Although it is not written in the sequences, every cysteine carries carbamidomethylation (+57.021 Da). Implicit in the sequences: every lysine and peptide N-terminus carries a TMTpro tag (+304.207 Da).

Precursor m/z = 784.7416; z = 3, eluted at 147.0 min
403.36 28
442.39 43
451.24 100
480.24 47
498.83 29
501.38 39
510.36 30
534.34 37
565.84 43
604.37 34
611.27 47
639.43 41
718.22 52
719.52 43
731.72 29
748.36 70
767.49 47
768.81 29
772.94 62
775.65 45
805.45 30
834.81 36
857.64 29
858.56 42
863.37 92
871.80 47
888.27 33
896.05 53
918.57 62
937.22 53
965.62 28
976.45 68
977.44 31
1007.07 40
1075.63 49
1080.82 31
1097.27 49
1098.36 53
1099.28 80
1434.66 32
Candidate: SVLNSITEEVLDHMGTFR - 99%
PTMs: only the fixed ones; Monoisotopic mass: 2351.2116 Da; Precursor error: -3.7 ppm; Matched intensity: 44%; Protein: Origin recognition complex subunit 2 (ORC2, Q13416); Protein's organism: Homo sapiens; Neutral mass: 2351.203 Da; Residues whose order the peaks leave open: S1-L3, N4-S5, T7-E9, T16-R18
Peak assignments: 403.36 [b5++] | 480.24 [y4] | 604.37 [b3] | 611.27 [y5] | 639.43 [b9++] | 718.22 [y12++] | 748.36 [y6] | 805.45 [b5] | 863.37 [y7] | 871.80 [b13++] | 918.57 [b6] | 937.22 [b14++] | 965.62 [b15++] | 976.45 [y8] | 977.44 [y8 isotope] | 1075.63 [y9] | 1434.66 [y12]

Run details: Organism(s): Homo sapiens. Experimental condition: strain: HEK293A; material: cells; extract: streptavidin pulldown of biotinylated proteins; multiplexed conditions: Galphaq(Q209L)-TurboID, Galphaq(wild type)-TurboID, TurboID-CaaX control. Cleavage enzyme: trypsin. The peptide ions were fragmented by CID; the mass spectrometer was Orbitrap Fusion. Expect fragment mass errors of up to 0.5 m/z.